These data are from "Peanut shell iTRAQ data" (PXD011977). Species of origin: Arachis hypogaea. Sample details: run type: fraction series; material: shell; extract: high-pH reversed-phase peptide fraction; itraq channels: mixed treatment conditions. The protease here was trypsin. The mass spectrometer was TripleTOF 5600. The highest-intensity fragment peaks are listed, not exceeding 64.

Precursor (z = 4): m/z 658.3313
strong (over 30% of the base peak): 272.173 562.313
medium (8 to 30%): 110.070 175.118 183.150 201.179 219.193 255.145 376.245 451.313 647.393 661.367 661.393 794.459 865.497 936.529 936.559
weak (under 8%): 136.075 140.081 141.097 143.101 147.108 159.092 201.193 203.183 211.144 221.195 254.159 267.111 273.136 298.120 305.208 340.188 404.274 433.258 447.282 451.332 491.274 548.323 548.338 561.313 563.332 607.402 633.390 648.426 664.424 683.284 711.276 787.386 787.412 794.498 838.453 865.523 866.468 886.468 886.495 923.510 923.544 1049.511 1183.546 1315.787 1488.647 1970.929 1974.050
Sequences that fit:
- [iTRAQ8plex]-AADVPIEWEEHYVGTEIDPR, 0.90
PTMs: an iTRAQ 8-plex tag on the N-terminus | Elemental formula: C111[13C]7H176N29[15N]O38 | Precursor mass error: -0.2 ppm | Bonds covered: 9 of 19 | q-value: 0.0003 | Neutral mass: 2629.296 Da | Stretches of unproven order: P5-H11, G14-D18
Labelled peaks:
175.118  y1+
272.173  y2+
787.386  y7+
886.468  y8+
1049.511  y9+
376.245  b1+
447.282  b2+
562.313  b3+
661.393  b4+
254.159  y2-H2O+
255.145  y2-NH3+
183.150  int(PI-CO)
211.144  int(PI)
110.070  H immonium
136.075  Y immonium
159.092  W immonium